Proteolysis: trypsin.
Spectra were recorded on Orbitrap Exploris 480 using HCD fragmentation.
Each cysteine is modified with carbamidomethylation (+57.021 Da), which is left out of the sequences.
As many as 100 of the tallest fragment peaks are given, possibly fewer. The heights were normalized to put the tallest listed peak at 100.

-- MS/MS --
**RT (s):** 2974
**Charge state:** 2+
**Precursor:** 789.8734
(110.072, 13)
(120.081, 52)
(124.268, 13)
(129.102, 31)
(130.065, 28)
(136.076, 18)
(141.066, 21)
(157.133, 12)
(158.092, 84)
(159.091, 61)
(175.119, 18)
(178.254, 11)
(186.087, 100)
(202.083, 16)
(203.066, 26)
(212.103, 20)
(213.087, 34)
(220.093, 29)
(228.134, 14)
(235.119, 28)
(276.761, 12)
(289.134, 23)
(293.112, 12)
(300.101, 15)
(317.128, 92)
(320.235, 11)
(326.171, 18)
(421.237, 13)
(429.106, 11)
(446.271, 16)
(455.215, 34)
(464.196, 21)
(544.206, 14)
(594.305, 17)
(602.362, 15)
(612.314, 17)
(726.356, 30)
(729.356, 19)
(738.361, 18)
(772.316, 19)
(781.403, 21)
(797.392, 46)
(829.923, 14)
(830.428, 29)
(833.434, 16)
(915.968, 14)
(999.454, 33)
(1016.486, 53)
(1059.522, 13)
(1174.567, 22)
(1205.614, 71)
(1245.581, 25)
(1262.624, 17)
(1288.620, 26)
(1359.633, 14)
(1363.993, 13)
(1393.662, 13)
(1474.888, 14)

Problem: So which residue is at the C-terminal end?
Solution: Serine, written S.

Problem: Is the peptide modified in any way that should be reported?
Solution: Modifications to report: none.

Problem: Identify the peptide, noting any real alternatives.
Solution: NAMFVPHYTLNANS
Chance of being right: 99%
Other contenders: none close

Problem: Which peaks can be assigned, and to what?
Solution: b2 at 186.087, b3 at 317.128, a2 at 158.092, y9 at 1016.486, F immonium at 120.081, b7 at 797.392, y9-NH3 at 999.454, int PHYTLN at 726.356, y2 at 220.093, int PH at 235.119, b11 at 1288.620, y2-NH3 at 203.066, y11-NH3 at 1245.581, a3 at 289.134, b10 at 1174.567, b4 at 464.196, Y immonium at 136.076, int PHYTL at 612.314, y11 at 1262.624, y2-H2O at 202.083, b3-NH3 at 300.101, b12 at 1359.633, int LN at 228.134, H immonium at 110.072, y12 at 1393.662

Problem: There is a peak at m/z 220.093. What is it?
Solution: m/z 220.093: y2, the last 2 residues (NS), charge 1+.